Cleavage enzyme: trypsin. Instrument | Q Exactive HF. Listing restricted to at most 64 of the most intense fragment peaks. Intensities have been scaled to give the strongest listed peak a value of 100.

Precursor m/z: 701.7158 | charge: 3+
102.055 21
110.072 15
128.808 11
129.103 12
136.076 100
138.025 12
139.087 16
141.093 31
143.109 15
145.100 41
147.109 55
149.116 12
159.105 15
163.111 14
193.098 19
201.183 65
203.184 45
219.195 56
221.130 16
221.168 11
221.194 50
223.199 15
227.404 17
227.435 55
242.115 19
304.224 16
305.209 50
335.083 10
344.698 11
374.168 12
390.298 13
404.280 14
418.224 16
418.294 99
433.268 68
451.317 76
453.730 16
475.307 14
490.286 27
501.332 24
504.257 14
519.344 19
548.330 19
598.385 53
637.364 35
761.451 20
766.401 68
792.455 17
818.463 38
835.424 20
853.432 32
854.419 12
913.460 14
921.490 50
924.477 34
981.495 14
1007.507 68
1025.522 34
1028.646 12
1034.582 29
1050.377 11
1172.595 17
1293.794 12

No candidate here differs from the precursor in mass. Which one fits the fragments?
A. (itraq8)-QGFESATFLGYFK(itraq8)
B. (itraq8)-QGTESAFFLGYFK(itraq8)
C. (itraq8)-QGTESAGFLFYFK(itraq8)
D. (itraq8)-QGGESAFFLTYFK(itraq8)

Option A: (itraq8)-QGFESATFLGYFK(itraq8).

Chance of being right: 0.99
Fragment annotation: 451.317 y1, 598.385 y2, 761.451 y3, 818.463 y4, 433.268 b1, 490.286 b2, 637.364 b3, 766.401 b4, 853.432 b5, 924.477 b6, 1025.522 b7, 1172.595 b8, 835.424 b5-H2O, 1007.507 b7-H2O, 102.055 immonium E, 136.076 immonium Y, 305.209 cleaved tag